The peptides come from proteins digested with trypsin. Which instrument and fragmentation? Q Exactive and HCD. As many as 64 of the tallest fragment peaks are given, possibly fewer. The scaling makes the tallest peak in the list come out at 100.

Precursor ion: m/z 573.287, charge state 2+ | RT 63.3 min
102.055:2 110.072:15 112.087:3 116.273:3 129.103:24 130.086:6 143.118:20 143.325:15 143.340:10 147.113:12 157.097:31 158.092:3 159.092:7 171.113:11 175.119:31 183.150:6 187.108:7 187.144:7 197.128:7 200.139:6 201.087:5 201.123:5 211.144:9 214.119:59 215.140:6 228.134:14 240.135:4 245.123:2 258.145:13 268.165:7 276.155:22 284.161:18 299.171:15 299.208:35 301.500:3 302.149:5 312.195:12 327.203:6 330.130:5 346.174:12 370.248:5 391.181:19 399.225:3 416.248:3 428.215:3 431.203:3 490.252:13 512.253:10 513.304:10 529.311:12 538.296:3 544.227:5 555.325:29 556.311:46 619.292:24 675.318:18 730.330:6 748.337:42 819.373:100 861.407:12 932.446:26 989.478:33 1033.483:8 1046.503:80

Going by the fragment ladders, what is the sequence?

The 2+ precursor ion, m/z 573.287, has neutral mass 1144.559 Da.

Here is the y series, read from the C-terminus and starting from water plus a proton (19.018):
y1 147.113: +128.095 = K
y2 276.155: +129.042 = E
y3 391.181: +115.026 = D
y4 490.252: +99.071 = V
y5 619.292: +129.040 = E
y6 748.337: +129.045 = E
y7 819.373: +71.036 = A
y9 989.478: +170.105 = a gap that fits A + V, or G + L/I (order open)
y10 1046.503: +57.025 = G
The gap from the last y ion to the whole peptide (MH+) is 99.06, which corresponds to V

From the N-terminus, the b series, with one proton (1.007) as its origin:
b(n) 157.097: +156.090 = a gap that fits R, or G + V (order open)
b(n) 214.119: +57.022 = G
b(n) 327.203: +113.084 = L/I

The match is the peptide VGGLAEEVDEK. Its calculated mass is 1144.561 Da. These steps cannot tell L from I.

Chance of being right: 99%
Peak annotations:
102.055  imm(E)
129.103  a2
130.086  y1-NH3
143.118  internal GL-CO
147.113  y1
157.097  b2
171.113  internal GL
201.087  internal AE
214.119  b3
228.134  internal GGL
258.145  y2-H2O
276.155  y2
299.171  internal GGLA
299.208  a4
327.203  b4
330.130  internal AEE
391.181  y3
490.252  y4
619.292  y5
730.330  y6-H2O
748.337  y6
819.373  y7
989.478  y9
1046.503  y10